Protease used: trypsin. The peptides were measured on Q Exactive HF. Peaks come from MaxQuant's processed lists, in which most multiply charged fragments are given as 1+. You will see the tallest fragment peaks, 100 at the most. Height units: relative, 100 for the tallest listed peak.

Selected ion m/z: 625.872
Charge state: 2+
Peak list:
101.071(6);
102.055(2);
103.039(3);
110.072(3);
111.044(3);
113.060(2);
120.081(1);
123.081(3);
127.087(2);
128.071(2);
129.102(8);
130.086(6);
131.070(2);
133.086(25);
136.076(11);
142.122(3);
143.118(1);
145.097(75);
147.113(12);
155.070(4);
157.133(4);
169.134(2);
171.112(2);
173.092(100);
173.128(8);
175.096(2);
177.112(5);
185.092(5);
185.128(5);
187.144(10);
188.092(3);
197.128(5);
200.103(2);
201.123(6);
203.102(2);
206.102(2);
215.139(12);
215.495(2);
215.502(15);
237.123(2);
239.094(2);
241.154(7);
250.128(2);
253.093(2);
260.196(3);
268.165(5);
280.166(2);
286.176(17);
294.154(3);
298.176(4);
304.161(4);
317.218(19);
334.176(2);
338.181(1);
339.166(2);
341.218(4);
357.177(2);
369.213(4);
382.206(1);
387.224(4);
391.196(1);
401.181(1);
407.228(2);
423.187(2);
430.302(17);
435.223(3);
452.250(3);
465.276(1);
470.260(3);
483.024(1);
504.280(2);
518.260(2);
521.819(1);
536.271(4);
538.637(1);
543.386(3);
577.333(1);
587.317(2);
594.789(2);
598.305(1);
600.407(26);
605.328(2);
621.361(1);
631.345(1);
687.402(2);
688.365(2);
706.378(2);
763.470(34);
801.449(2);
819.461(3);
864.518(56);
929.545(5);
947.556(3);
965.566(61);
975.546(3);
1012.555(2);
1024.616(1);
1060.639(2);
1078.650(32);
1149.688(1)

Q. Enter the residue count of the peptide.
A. 12 residues.

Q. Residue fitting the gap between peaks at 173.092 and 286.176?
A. The interval measures 113.084 and matches leucine or isoleucine (L/I), residue mass 113.084.

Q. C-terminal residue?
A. It is lysine (K).

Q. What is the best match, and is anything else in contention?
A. TALTTYGILGIK (99%)

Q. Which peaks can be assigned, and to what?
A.
147.113  y1
260.196  y2
317.218  y3
430.302  y4
543.386  y5
600.407  y6
763.470  y7
864.518  y8
965.566  y9
1078.650  y10
1149.688  y11
173.092  b2
286.176  b3
387.224  b4
129.102  y1-H2O
130.086  y1-NH3
947.556  y9-H2O
1060.639  y10-H2O
268.165  b3-H2O
369.213  b4-H2O
470.260  b5-H2O
145.097  a2
143.118  GI-CO internal
157.133  AL-CO internal
171.112  GI internal
185.092  TT-H2O internal
185.128  AL internal
187.144  LT-CO internal
197.128  LT-H2O internal
203.102  TT internal
215.139  LT internal
334.176  YGI internal
341.218  GILG internal
423.187  TTYG internal
435.223  TYGI internal
136.076  imm Y